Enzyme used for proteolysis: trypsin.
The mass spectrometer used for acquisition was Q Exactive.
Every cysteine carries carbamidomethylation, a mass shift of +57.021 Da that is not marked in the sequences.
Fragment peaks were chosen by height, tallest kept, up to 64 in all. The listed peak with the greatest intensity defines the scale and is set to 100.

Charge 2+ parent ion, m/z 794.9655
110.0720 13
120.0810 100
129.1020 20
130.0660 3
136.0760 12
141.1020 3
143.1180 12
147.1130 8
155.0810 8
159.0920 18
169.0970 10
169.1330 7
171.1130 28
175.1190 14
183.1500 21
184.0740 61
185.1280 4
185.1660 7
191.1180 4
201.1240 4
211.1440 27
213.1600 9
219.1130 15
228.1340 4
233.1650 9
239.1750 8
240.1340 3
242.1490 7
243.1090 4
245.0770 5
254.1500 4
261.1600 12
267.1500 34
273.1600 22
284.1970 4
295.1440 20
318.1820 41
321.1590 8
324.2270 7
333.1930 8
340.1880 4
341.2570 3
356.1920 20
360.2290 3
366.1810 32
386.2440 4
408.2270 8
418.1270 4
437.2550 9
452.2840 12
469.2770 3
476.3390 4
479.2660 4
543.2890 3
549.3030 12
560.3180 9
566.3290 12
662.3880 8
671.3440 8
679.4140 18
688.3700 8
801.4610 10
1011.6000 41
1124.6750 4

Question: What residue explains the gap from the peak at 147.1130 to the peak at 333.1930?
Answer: The gap is 186.0800, which matches tryptophan (W), residue mass 186.0793.

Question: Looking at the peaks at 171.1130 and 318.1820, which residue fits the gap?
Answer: That is a gap of 147.0690, so it matches phenylalanine (F) (residue mass 147.0684).

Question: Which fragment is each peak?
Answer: 147.1130: y1 +K | 333.1930: y2 +W | 560.3180: y4 +NL | 801.4610: y6 +IQ | 1011.6000: y8 +PI | 1124.6750: y9 +L | 171.1130: b2 +VA | 318.1820: b3 +F | 129.1020: y1-H2O | 543.2890: y4-NH3 | 143.1180: a2 | 324.2270: int LPI | 356.1920: int IQN | 366.1810: int AFF | 408.2270: int FFL | 452.2840: int PIIQ | 469.2770: int IIQN | 479.2660: int AFFL | 566.3290: int PIIQN | 679.4140: int PIIQNL | 120.0810: immonium F | 159.0920: immonium W

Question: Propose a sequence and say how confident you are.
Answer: VAFFLPIIQNLWK
Confidence: 0.99

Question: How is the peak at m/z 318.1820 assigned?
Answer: m/z 318.1820 is assigned as b3, that is, the first 3 residues (VAF), charge 1+.